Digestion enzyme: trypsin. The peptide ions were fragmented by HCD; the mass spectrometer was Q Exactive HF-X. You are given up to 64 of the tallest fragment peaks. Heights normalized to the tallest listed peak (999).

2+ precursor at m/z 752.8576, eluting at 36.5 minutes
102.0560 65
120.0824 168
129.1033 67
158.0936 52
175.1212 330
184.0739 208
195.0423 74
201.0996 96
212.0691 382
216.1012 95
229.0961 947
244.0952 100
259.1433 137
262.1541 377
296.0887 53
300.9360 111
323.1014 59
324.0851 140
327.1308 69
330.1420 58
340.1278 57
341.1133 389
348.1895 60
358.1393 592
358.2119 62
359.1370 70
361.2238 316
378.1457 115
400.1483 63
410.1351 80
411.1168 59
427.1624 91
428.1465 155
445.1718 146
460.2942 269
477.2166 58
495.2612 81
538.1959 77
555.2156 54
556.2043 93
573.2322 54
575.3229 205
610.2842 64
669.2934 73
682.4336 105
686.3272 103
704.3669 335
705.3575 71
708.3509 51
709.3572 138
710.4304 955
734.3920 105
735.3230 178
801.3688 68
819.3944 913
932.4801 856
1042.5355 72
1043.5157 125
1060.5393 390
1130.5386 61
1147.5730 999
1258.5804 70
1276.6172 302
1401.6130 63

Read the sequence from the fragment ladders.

Given a precursor m/z of 752.8576 and a charge of 2+, the neutral mass equals 1503.701 Da.

y series | from C-terminus | start H2O + H+ (19.018):
y1 175.1212: +156.1034 = R
y2 262.1541: +87.0329 = S
y3 361.2238: +99.0697 = V
y4 460.2942: +99.0704 = V
y5 575.3229: +115.0287 = D
y6 704.3669: +129.0440 = E
y7 819.3944: +115.0275 = D
y8 932.4801: +113.0857 = L/I
y9 1060.5393: +128.0592 = Q
y10 1147.5730: +87.0337 = S
y11 1276.6172: +129.0442 = E
Between the last y ion and the whole peptide (MH+): 228.09 = a gap (could be M + P, or N + N, in either order)

b series, N-terminal residue first, counted from a proton (1.007):
b2 229.0961: +228.0888 = a gap (could be M + P, or N + N, in either order)
b3 358.1393: +129.0432 = E
b4 445.1718: +87.0325 = S
b5 573.2322: +128.0604 = Q

That gives <228.0888>ESQLDEDVVSR; these steps do not settle the rest. Leu and Ile weigh the same, so both are written L.

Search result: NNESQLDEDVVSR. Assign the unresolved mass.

NN accounts for the 228.0888 gap (calc. 228.086).
Total: 1503.680 Da calculated, 1503.701 Da from the precursor.

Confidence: confident, 99%
Annotation: {"imm E": 102.0560, "y1-NH3": 158.0936, "y1": 175.1212, "a2": 201.0996, "b2-NH3": 212.0691, "int. SQ": 216.1012, "b2": 229.0961, "int. NE": 244.0952, "y2": 262.1541, "a3": 330.1420, "b3-H2O": 340.1278, "b3-NH3": 341.1133, "b3": 358.1393, "y3": 361.2238, "b4-H2O": 427.1624, "b4-NH3": 428.1465, "b4": 445.1718, "y4": 460.2942, "b5-NH3": 556.2043, "b5": 573.2322, "y5": 575.3229, "b6-NH3": 669.2934, "y6": 704.3669, "y7": 819.3944, "y8": 932.4801, "y9-H2O": 1042.5355, "y9-NH3": 1043.5157, "y9": 1060.5393, "y10-NH3": 1130.5386, "y10": 1147.5730, "y11": 1276.6172}